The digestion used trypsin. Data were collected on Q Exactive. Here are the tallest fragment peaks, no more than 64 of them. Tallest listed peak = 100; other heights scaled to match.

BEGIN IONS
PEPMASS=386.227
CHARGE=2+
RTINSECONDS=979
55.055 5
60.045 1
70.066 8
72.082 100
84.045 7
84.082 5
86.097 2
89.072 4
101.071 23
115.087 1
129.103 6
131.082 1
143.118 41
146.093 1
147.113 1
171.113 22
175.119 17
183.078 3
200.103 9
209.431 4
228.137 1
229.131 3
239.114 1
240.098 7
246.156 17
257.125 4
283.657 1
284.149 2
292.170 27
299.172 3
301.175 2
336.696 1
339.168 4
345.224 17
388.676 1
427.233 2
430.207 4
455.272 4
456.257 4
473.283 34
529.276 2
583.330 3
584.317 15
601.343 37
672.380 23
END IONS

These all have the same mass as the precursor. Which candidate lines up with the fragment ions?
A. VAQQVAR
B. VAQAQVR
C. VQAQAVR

Option: A; peptide: VAQQVAR. The matched b and y ions number 11 for A, 8 for B and 8 for C.

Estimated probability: 0.99
Ions assigned: 72.082 immonium V | 84.045 immonium Q-NH3 | 101.071 immonium Q | 143.118 a2 | 171.113 b2 | 175.119 y1 | 200.103 int. AQ | 228.137 int. QV | 229.131 y2-NH3 | 246.156 y2 | 257.125 int. QQ | 299.172 b3 | 301.175 y5^2 | 336.696 y6^2 | 345.224 y3 | 427.233 b4 | 455.272 y4-H2O | 456.257 y4-NH3 | 473.283 y4 | 584.317 y5-NH3 | 601.343 y5 | 672.380 y6